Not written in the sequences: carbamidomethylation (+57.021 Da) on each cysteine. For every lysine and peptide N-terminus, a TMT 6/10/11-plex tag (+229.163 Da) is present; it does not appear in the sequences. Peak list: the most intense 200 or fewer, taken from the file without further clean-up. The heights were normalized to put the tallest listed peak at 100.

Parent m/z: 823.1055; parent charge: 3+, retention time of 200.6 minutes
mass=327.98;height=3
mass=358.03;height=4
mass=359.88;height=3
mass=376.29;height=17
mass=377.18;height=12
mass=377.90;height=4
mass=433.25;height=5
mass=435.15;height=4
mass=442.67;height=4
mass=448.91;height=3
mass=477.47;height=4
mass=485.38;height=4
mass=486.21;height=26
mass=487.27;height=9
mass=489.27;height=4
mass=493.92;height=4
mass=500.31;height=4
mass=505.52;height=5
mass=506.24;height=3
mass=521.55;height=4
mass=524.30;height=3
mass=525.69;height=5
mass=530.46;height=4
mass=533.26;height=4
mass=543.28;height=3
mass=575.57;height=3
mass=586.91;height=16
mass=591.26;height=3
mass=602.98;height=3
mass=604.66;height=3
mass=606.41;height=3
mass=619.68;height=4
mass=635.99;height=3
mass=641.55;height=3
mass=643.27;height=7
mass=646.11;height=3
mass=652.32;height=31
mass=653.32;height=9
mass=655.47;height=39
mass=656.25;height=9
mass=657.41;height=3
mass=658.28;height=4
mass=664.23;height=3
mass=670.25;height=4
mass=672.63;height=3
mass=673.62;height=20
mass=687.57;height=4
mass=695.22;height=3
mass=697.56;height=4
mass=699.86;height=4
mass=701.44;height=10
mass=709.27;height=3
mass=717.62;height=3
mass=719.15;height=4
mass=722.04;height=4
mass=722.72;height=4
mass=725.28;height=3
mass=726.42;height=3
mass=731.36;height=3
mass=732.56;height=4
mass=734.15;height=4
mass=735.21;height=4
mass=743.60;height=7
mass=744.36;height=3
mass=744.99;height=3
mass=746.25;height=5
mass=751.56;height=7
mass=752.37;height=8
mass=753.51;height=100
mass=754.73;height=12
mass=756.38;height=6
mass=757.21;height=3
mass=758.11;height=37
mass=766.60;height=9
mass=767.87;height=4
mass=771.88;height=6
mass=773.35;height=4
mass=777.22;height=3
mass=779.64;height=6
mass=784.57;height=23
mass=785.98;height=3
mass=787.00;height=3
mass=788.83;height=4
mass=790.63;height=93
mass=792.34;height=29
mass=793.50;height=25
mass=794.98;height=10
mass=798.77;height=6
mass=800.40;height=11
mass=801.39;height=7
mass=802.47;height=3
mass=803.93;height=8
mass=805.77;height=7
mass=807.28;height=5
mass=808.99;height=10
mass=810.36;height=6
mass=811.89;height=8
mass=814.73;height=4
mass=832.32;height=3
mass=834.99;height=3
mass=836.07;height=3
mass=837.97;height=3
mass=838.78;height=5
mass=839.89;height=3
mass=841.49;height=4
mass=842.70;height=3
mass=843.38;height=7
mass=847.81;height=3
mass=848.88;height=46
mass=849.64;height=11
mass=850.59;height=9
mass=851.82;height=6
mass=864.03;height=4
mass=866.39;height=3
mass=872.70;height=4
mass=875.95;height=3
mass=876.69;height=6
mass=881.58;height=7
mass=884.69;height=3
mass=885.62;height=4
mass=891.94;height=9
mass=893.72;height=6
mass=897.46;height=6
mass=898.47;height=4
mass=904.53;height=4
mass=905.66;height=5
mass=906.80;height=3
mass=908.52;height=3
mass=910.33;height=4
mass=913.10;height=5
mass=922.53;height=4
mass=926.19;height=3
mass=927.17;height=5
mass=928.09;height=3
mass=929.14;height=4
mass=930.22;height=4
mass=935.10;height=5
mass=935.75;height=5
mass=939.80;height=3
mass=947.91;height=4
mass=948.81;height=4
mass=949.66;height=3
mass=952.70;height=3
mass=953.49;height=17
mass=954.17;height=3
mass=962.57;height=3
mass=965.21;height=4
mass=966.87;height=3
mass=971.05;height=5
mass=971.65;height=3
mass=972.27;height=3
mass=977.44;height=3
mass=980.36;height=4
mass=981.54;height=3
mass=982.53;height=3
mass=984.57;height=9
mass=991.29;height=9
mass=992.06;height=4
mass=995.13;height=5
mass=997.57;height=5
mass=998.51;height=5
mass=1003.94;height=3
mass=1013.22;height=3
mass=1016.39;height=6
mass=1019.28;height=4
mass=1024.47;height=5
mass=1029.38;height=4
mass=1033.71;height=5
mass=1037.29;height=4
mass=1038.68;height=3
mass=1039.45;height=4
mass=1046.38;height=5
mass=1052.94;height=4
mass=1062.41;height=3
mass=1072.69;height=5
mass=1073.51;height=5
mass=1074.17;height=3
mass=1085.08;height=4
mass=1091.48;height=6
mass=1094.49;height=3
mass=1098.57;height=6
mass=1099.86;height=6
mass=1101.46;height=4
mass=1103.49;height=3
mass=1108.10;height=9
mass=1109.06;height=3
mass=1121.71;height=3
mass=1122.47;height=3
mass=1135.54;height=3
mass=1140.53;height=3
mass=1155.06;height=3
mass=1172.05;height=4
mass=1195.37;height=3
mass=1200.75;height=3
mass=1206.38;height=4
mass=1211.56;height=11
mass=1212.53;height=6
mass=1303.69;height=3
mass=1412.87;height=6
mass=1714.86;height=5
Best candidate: QQPPLGPSSS[+79.9663]LLSLPS[+79.9663]LK
Estimated probability: 45%
Alternatives: QQPPLGPSS[+79.9663]SLLSLPS[+79.9663]LK [30%]; QQPPLGPS[+79.9663]SSLLSLPS[+79.9663]LK [20%]
Localization is not certain.
Protein match: TBC1 domain family member 10B (Tbc1d10b, Q8BHL3); Protein's organism: Mus musculus; Observed mass: 2466.295 Da
Assigned peaks (best match): 376.29 y1, 753.51 y4, 953.49 y6, 673.62 y9++, 991.29 y16++, 486.21 b2, 1121.71 b9, 701.44 b11++, 758.11 b12++, 1714.86 b14, 655.47 y4-H3PO4, 800.40 y12-H2O++, 652.32 b11-H3PO4++, 792.34 b13-H2O++, 808.99 b14-H3PO4++, 848.88 b14-H2O++, 790.63 p-H3PO4+++, 487.27 b2 13C

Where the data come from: Material from Mus musculus was analysed. The sample: material: striatum; treatment: L-DOPA; extract: phosphopeptide enrichment (Fe-NTA). Protease used: trypsin. The spectra come from Orbitrap Fusion, and fragmentation was by CID. Fragment masses are of low resolution, good to about 0.5 m/z.